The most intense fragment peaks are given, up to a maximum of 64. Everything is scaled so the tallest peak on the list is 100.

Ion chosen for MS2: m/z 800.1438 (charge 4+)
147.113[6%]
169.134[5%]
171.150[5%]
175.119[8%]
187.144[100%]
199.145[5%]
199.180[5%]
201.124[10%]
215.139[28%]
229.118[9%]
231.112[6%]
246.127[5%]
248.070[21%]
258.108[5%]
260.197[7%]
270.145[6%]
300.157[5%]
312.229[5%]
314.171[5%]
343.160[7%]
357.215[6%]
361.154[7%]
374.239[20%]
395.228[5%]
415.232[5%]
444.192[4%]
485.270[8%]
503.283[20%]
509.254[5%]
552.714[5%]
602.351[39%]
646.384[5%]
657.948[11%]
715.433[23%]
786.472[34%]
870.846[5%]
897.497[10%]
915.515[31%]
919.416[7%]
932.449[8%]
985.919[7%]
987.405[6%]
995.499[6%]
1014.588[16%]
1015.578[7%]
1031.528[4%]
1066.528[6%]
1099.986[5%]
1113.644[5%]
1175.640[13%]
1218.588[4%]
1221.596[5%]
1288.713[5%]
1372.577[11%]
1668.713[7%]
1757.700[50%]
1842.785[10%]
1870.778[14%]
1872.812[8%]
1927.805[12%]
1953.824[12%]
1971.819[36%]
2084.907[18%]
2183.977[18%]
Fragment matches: 147.11 y1 +K; 260.20 y2 +L; 374.24 y3 +N; 503.28 y4 +E; 602.35 y5 +V; 715.43 y6 +I; 786.47 y7 +A; 915.52 y8 +E; 1014.59 y9 +V; 1113.64 y10 +V; 215.14 b2 +TL; 1971.82 b19; 2084.91 b20 +L; 2183.98 b21 +V; 357.22 y3-NH3; 485.27 y4-H2O; 897.50 y8-H2O; 444.19 b4-H2O; 1953.82 b19-H2O; 187.14 a2; 1066.53 prec³⁺; 171.15 VV-CO internal; 199.15 VV internal; 201.12 LS internal; 229.12 VE internal; 248.07 SC(cam) internal; 258.11 DAA internal; 300.16 VEA internal; 312.23 LVV internal; 314.17 EAI internal; 343.16 VEN internal; 361.15 LSC(cam) internal
Peptide matches:
1. TLSC(cam)LSTSTDAASVVHSTDLVVEAIVENLK and a calcium ion in place of two protons (+37.947 Da), position not fixed by the fragments	40%
2. anything else	60%

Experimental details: The sample is from Cricetulus griseus. Conditions of this sample: strain: CHO cells; material: cells; extract: membrane fraction. Enzymatic digestion was performed using trypsin. Instrument of acquisition: Q Exactive HF. The software merged each recognised isotope cluster into one peak at charge 1.